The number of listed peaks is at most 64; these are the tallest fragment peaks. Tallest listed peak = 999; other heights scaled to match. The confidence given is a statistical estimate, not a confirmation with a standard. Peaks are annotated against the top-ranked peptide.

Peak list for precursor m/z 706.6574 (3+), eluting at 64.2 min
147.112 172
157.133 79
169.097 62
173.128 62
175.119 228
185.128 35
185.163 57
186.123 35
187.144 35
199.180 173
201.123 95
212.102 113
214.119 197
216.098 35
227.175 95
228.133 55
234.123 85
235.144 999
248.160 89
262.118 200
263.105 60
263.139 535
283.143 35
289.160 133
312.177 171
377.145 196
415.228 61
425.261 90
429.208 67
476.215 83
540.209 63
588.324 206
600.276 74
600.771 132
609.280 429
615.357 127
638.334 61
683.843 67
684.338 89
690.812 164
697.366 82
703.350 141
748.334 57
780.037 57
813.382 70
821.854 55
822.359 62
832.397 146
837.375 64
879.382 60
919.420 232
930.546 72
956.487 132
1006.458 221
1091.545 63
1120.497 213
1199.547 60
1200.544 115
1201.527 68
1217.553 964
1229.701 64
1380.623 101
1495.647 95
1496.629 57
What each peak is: 175.119 -> y_1, 312.177 -> y_2, 425.261 -> y_3, 588.324 -> y_4, 703.350 -> y_5, 832.397 -> y_6, 919.420 -> y_7, 1006.458 -> y_8, 1120.497 -> y_9, 1217.553 -> y_10, 609.280 -> y_10(2+), 1380.623 -> y_11, 690.812 -> y_11(2+), 1495.647 -> y_12, 748.334 -> y_12(2+), 821.854 -> y_13(2+), 263.139 -> b_2, 1199.547 -> b_10, 600.276 -> y_10-H2O(2+), 600.771 -> y_10-NH3(2+), 235.144 -> a_2, 186.123 -> internal VN-CO, 212.102 -> internal PN, 214.119 -> internal VN, 234.123 -> internal NF-CO, 262.118 -> internal NF, 377.145 -> internal NFD, 476.215 -> internal VNFD, 540.209 -> internal NFDY, 822.359 -> y_13(2+) 13C
Interpretation: YVVNFDYPNSSEDYIHR
Assignment confidence: high
Alternative assignments: none found
Error: +0.6 ppm; Matched intensity: 71%; Bond coverage: 14 of 16; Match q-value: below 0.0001; Protein: RNA helicase (100121811, A0A7M7GAH5); Taxon: Nasonia vitripennis; Stretches of unproven order: Y1-V2, V3-N4

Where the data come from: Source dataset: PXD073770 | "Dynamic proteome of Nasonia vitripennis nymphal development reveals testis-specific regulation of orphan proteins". The sample was taken from Nasonia vitripennis. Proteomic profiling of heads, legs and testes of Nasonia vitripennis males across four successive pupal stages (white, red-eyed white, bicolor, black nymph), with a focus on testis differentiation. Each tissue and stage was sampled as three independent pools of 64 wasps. Enzyme: trypsin. Instrument of acquisition: Q Exactive HF.